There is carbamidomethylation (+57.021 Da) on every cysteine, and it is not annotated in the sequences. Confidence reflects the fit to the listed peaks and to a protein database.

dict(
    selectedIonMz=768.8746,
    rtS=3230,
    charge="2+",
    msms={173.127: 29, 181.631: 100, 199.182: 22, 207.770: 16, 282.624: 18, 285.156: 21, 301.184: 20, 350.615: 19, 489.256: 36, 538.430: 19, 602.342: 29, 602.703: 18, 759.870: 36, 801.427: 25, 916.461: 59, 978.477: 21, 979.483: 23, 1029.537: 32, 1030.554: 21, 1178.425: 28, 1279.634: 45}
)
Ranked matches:
1. QESYLDQAIGWAR (high)
Chemical formula: C68H101N19O22
Monoisotopic mass: 1535.7369 Da
Precursor mass error: -1.4 ppm
Bonds covered: 6 of 12
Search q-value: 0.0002
Source protein: Glucan 1,3-beta-glucosidase I/II (EXG1, P23776)
Species: Saccharomyces cerevisiae
Neutral mass: 1535.735 Da
Fragment assignments: [(489.256, "y4"), (602.342, "y5"), (759.870, "prec-H2O++"), (801.427, "y7"), (916.461, "y8"), (1029.537, "y9"), (1279.634, "y11")]

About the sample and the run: The sample derives from Saccharomyces cerevisiae. The study asks which proteins, especially retromer cargoes, accumulate in the vacuole when the retromer subunit Vps35 is missing. Vacuoles were isolated from wild-type and vps35 deletion budding yeast grown to stationary phase and compared by label-free proteomics. Sample details: strain: BY4741; material: isolated vacuoles; genotype: wild type; time: stationary phase. Enzyme used for proteolysis: trypsin. Fragment spectra were generated by HCD and measured on Orbitrap Eclipse.